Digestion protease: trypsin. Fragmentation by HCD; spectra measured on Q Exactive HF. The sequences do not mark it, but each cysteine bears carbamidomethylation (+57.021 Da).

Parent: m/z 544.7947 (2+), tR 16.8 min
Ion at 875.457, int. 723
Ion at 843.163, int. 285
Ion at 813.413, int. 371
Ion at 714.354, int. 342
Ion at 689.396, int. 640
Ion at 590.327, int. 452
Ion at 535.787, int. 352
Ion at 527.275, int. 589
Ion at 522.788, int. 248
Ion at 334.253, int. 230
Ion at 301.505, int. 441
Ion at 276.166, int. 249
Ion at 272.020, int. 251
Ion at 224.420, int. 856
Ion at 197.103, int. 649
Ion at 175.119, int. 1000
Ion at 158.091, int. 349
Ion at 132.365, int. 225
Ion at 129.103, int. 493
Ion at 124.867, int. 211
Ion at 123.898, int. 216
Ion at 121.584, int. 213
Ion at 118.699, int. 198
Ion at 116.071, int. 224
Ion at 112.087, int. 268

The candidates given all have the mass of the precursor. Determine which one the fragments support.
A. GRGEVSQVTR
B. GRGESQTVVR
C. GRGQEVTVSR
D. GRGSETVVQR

A = GRGEVSQVTR. Count of matched b and y ions: 7 for A, 3 for B, 2 for C and 2 for D.

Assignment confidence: secure
Assigned peaks:
| m/z | ion |
|---|---|
| 112.087 | immonium R-NH3 |
| 158.091 | y1-NH3+ |
| 175.119 | y1+ |
| 197.103 | b2-NH3+ |
| 276.166 | y2+ |
| 535.787 | precursor-H2O++ |
| 590.327 | y5+ |
| 689.396 | y6+ |
| 714.354 | b7+ |
| 813.413 | b8+ |
| 875.457 | y8+ |